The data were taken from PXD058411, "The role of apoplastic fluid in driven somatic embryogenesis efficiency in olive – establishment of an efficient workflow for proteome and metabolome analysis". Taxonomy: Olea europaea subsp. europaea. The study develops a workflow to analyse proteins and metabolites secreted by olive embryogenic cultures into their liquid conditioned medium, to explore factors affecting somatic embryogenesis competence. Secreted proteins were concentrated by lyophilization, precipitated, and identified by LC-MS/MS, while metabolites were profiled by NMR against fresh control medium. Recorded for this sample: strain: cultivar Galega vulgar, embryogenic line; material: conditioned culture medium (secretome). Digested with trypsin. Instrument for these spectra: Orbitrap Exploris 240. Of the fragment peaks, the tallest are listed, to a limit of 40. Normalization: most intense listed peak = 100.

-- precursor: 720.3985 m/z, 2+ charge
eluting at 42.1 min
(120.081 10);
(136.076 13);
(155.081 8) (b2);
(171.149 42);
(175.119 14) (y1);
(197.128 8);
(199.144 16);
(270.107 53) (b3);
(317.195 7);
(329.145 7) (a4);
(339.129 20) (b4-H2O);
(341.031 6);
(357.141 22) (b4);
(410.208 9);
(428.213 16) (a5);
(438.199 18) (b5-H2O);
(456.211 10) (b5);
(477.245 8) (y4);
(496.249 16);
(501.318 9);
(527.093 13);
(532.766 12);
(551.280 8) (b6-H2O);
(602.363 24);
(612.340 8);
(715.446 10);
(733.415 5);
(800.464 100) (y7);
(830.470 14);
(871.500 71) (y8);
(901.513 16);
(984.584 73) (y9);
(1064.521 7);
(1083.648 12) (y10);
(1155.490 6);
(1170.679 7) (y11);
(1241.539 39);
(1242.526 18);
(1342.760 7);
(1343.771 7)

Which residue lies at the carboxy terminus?
R = arginine.

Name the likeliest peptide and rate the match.
PGDSVLAPLLTNSR - very high